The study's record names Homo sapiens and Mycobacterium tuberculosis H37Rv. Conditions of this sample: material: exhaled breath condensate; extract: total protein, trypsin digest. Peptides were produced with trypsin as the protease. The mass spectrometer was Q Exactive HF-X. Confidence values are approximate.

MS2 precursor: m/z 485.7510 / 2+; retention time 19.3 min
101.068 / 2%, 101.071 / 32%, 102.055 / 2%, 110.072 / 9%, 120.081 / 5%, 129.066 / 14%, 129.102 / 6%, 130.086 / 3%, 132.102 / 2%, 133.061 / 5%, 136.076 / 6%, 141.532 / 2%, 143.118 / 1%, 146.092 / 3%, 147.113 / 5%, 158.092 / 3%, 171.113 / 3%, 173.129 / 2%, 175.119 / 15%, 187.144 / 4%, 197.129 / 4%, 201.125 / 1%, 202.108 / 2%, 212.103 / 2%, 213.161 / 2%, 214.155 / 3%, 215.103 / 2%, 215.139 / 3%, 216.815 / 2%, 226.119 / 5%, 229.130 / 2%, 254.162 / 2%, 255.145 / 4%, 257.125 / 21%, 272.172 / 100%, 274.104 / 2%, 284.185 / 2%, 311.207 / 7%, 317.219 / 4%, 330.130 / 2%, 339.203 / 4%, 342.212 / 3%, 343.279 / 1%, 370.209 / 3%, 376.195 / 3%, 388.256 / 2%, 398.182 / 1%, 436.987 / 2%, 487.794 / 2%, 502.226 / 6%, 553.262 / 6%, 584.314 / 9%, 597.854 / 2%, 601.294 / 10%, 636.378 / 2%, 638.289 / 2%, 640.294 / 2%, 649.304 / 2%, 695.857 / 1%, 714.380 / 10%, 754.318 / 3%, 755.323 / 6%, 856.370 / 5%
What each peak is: y1 (175.119); y2 (272.172); y4 (502.226); y5 (601.294); y6 (714.380); b2 (129.066); b3 (257.125); b4 (370.209); y1-NH3 (158.092); y2-H2O (254.162); y2-NH3 (255.145); a2 (101.071); a3 (229.130); a4 (342.212); internal LV (213.161); internal VD (215.103); internal VDD (330.130)
Ranking:
#1 GAQLVDDPR [0.99]
Chemical formula: C40H67N13O15; Explained intensity: 60%; Bond coverage: 6 of 8; From protein: aldehyde dehydrogenase (NAD(+)) (pcd, L7N650); Observed mass: 969.487 Da; Residues whose order the peaks leave open: G1-A2